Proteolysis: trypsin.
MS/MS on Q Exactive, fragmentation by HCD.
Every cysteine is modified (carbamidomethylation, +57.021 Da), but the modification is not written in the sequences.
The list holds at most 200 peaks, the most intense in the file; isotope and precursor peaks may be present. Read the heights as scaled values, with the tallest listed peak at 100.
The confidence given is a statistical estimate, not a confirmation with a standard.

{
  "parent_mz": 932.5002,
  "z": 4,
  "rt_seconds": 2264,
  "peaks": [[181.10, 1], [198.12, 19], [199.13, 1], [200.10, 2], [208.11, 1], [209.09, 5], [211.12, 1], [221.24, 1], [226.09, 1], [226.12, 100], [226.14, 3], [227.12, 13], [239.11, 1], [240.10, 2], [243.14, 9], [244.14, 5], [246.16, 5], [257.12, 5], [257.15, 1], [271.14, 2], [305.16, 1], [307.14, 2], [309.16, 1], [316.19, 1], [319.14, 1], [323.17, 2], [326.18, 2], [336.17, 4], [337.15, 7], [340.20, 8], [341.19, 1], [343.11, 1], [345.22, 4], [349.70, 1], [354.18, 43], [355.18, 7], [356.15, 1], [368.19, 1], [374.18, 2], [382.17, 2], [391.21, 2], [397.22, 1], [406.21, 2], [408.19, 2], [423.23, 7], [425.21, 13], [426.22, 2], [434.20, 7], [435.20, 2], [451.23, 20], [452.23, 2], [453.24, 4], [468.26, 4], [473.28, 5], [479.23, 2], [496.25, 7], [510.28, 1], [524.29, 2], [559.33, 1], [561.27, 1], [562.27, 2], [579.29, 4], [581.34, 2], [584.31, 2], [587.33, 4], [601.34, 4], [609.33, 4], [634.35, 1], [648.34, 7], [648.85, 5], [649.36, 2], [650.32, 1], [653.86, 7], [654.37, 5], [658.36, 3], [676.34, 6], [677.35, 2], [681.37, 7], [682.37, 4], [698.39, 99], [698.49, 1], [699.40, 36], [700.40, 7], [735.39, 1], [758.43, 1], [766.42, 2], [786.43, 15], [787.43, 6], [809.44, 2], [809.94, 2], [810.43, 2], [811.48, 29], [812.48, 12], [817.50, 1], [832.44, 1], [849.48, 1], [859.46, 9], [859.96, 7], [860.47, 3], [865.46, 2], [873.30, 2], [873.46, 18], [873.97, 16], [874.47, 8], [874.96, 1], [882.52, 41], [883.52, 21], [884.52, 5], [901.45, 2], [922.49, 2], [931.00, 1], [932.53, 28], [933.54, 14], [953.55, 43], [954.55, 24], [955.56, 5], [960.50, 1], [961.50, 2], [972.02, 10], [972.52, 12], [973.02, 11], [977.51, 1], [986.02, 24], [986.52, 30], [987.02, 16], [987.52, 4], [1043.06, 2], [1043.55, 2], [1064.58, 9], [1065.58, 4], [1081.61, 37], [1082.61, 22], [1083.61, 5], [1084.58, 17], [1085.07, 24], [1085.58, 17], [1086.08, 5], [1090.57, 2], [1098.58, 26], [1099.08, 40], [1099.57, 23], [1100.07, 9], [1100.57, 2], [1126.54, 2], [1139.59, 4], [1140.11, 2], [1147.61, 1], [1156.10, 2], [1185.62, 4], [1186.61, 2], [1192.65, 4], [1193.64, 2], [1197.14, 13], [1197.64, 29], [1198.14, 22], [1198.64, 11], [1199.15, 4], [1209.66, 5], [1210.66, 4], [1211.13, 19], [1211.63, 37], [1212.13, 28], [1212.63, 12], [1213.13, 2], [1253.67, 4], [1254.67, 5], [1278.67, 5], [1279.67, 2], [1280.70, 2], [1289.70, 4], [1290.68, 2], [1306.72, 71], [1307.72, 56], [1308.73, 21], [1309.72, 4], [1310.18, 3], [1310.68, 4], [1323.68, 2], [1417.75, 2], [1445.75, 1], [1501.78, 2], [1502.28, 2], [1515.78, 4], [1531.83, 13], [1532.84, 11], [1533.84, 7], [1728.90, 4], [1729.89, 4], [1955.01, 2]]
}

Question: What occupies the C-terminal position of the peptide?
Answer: That is arginine (R).

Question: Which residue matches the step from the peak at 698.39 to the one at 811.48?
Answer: Gap of 113.09 observed, consistent with residue mass 113.08 for leucine or isoleucine (L/I).

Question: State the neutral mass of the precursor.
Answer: Mass (neutral) 3725.972 Da, computed as (m/z − 1.00728) × 4.

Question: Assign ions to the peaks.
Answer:
  246.16 y2+ +AR
  345.22 y3+ +V
  473.28 y4+ +Q
  601.34 y5+ +Q
  698.39 y6+ +P
  349.70 y6++
  811.48 y7+ +L
  882.52 y8+ +A
  953.55 y9+ +A
  1081.61 y10+ +Q
  1209.66 y11+ +Q
  1306.72 y12+ +P
  653.86 y12++
  1531.83 y14+ +PQ
  766.42 y14++
  244.14 b2+ +SR
  391.21 b3+ +F
  587.33 b5+ +PV
  658.36 b6+ +A
  786.43 b7+ +Q
  1139.59 b10+ +PQQ
  809.44 b14++
  873.46 b15++ +Q
  986.02 b17++ +PQ
  1098.58 b19++ +PQ
  1211.13 b21++ +PQ
  1323.68 b23++ +PQ
  584.31 y5-NH3+
  681.37 y6-NH3+
  341.19 y6-NH3++
  1064.58 y10-NH3+
  1192.65 y11-NH3+
  1289.70 y12-NH3+
  1417.75 y13-NH3+
  374.18 b3-NH3+
  865.46 b8-H2O+
  1278.67 b11-NH3+
  1728.90 b15-NH3+
  977.51 b17-NH3++
  559.33 a5+
  758.43 a7+
  198.12 internal QP-CO
  200.10 internal AQ
  226.12 internal QP
  257.12 internal QQ
  271.14 internal QAA
  323.17 internal PPQ
  354.18 internal QPQ
  425.21 internal AQPQ
  451.23 internal PPQQ
  496.25 internal PQQAA
  510.28 internal PQQR
  524.29 internal PQQVA
  579.29 internal PQQPQ
  609.33 internal PQQAAL
  650.32 internal PQPQQA
  676.34 internal PPQQPQ
  199.13 internal QP-CO isotope
  355.18 internal QPQ isotope
  426.22 internal AQPQ isotope
  452.23 internal PPQQ isotope
  654.37 y12++ isotope
  677.35 internal PPQQPQ isotope
  682.37 y6-NH3+ isotope
  699.40 y6+ isotope
  700.40 y6+ 2nd isotope
  787.43 b7+ isotope
  809.94 b14++ isotope
  810.43 b14++ 2nd isotope
  812.48 y7+ isotope
  873.97 b15++ isotope
  874.47 b15++ 2nd isotope
  874.96 b15++ 3rd isotope
  883.52 y8+ isotope
  884.52 y8+ 2nd isotope
  954.55 y9+ isotope
  955.56 y9+ 2nd isotope
  986.52 b17++ isotope
  987.02 b17++ 2nd isotope
  987.52 b17++ 3rd isotope
  1065.58 y10-NH3+ isotope
  1082.61 y10+ isotope
  1083.61 y10+ 2nd isotope
  1099.08 b19++ isotope
  1099.57 b19++ 2nd isotope
  1100.07 b19++ 3rd isotope
  1210.66 y11+ isotope
  1211.63 b21++ isotope
  1212.13 b21++ 2nd isotope
  1212.63 b21++ 3rd isotope
  1279.67 b11-NH3+ isotope
  1307.72 y12+ isotope
  1308.73 y12+ 2nd isotope
  1532.84 y14+ isotope
  1533.84 y14+ 2nd isotope
  1729.89 b15-NH3+ isotope

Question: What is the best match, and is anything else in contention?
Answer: SRFPVAQPQQRPPQQPQPQPQPQQAALPQQVAR
P(correct): 99%